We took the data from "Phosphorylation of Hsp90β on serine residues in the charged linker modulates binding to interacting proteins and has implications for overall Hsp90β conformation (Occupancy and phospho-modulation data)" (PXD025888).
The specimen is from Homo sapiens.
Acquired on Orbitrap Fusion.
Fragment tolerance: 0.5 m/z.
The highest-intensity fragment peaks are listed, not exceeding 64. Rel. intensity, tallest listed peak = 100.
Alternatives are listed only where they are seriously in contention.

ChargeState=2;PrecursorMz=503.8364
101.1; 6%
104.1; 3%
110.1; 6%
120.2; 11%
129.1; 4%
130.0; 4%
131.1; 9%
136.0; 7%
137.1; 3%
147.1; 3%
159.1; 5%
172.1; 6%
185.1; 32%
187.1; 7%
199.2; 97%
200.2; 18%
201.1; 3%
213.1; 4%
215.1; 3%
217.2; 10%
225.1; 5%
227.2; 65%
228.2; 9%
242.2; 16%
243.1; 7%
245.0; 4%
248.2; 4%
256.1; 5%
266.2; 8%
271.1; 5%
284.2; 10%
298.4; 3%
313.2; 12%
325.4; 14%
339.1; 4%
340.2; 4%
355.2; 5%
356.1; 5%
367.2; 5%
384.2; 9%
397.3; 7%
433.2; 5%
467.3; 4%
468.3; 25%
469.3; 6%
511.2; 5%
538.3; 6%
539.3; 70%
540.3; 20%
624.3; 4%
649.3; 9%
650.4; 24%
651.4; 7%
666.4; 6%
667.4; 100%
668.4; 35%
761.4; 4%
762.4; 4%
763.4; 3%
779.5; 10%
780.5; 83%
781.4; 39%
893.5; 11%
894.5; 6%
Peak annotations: 185.1: y1, 199.2: a2, 227.2: b2, 266.2: y2-H2O, 284.2: y2, 340.2: b3, 397.3: y3, 468.3: y4 or b4, 539.3: y5, 540.3: y5 iso1, 649.3: y6-H2O, 650.4: y6-NH3, 651.4: y6-NH3 iso1, 667.4: y6, 668.4: y6 iso1, 780.5: y7, 781.4: y7 iso1, 893.5: y8, 894.5: y8 iso1
Match: LLIQAAIVR[+10.0083]
ID confidence: firm
Not ruled out: none
Elemental formula: C40[13C]6H85N9[15N]4O11; Precursor mass error: +0.8 ppm; Share of listed intensity explained: 70%; Bonds covered: 7 of 8; Protein match: Cullin-1 (CUL1, Q13616)